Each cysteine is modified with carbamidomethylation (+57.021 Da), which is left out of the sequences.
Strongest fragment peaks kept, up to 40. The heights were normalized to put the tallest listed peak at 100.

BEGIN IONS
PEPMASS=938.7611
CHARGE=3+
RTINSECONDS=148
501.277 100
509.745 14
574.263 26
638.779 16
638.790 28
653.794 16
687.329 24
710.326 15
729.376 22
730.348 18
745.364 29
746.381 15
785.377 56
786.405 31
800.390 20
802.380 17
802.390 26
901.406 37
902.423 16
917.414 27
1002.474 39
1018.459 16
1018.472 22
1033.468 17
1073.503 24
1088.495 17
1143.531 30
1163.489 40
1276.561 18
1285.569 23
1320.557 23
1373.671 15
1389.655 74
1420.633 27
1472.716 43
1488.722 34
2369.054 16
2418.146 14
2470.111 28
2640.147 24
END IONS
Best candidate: not identified
Observed mass: 2813.261 Da

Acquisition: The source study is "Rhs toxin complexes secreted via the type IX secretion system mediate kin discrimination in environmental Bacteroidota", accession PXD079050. Origin (species): Chryseobacterium nematophagum. Sample conditions: material: culture supernatant (secreted proteins); time: overnight culture; extract: TCA precipitation. Enzyme used for proteolysis: trypsin. Measurements were performed with timsTOF HT as the instrument.